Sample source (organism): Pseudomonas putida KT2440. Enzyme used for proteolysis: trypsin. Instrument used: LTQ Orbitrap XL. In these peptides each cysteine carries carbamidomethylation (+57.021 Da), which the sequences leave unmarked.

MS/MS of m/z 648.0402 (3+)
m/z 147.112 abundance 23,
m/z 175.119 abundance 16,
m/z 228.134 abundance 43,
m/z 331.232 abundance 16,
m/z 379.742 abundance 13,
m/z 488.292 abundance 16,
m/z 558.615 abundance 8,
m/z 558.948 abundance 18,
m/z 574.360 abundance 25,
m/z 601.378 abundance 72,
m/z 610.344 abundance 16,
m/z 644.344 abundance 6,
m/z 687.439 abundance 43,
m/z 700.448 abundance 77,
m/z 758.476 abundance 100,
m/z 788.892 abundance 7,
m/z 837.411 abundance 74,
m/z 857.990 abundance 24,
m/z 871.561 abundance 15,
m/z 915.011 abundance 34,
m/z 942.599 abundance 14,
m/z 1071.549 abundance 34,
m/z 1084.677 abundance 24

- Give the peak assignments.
  * 147.112 = y1
* 228.134 = b2
* 331.232 = y3
* 379.742 = y7++
* 574.360 = y5
* 610.344 = y17+++
* 687.439 = y6
* 758.476 = y7
* 857.990 = y16++
* 871.561 = y8
* 915.011 = y17++
* 942.599 = y9
* 1071.549 = b10
* 1084.677 = y11

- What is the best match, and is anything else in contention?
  {"INEEMKIAAAIALKDLAK": 0.99}